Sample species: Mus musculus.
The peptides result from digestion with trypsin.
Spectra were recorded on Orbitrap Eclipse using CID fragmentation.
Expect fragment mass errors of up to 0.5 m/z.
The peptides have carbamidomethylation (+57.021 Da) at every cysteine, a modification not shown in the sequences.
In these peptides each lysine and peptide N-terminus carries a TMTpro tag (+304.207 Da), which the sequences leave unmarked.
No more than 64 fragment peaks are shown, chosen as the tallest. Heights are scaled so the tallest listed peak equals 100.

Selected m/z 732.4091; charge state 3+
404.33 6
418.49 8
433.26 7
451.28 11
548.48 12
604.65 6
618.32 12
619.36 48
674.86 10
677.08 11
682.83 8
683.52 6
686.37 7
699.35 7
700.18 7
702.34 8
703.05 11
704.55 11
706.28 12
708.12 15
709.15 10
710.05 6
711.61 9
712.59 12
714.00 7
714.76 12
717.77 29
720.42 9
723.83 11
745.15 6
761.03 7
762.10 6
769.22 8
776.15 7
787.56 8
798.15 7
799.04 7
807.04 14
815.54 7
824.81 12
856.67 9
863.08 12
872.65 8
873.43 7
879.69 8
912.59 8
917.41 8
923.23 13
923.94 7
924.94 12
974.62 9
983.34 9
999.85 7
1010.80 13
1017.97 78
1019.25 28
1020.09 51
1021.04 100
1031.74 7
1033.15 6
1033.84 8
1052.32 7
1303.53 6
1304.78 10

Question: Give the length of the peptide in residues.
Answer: The peptide is 15 residues long.

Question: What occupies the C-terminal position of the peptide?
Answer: K = lysine.

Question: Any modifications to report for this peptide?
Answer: No, nothing to report.

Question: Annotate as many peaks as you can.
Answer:
mz,ion
451.28,y1
548.48,y2
704.55,y3
1021.04,y7
433.26,b2
717.77,b11++
824.81,b13++
815.54,b13-H2O++

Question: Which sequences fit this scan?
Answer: GAMIFYTSGTTGRPK
Certainty: very strong

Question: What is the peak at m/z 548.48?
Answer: That peak, m/z 548.48, is y2: the last 2 residues (PK), charge 1+.

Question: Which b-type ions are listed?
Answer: b2, b11 and b13.

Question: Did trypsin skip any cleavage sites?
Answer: None present.

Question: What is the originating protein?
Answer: Malonate--CoA ligase ACSF3, mitochondrial (Acsf3, Q3URE1), residues 196 to 210.